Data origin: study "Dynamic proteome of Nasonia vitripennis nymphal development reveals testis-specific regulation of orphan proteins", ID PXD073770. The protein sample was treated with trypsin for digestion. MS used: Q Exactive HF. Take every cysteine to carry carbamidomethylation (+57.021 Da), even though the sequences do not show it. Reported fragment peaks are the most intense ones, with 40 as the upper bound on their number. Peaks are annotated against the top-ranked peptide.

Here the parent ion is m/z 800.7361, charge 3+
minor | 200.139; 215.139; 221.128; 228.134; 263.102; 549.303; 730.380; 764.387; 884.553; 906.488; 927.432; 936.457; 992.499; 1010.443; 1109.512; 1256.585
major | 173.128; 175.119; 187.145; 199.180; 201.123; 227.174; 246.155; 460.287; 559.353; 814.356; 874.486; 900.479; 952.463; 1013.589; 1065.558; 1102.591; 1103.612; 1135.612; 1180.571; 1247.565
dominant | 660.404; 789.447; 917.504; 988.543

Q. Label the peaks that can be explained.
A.
175.119 y1 +R
246.155 y2 +A
460.287 y4 +TL
559.353 y5 +V
660.404 y6 +T
789.447 y7 +E
917.504 y8 +Q
988.543 y9 +A
1135.612 y10 +F
227.174 b2 +LL
900.479 y8-NH3
1247.565 b11-H2O
199.180 a2
173.128 internal TV-CO
187.145 internal TL-CO
201.123 internal TV
215.139 internal TL
263.102 internal DF

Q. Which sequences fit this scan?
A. LLFNNDFDNATFAQETVTLAR (prob. 99%)

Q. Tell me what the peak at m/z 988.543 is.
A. For m/z 988.543, the assignment is y9: the last 9 residues (AQETVTLAR), charge 1+.

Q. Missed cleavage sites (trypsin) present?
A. No missed cleavages.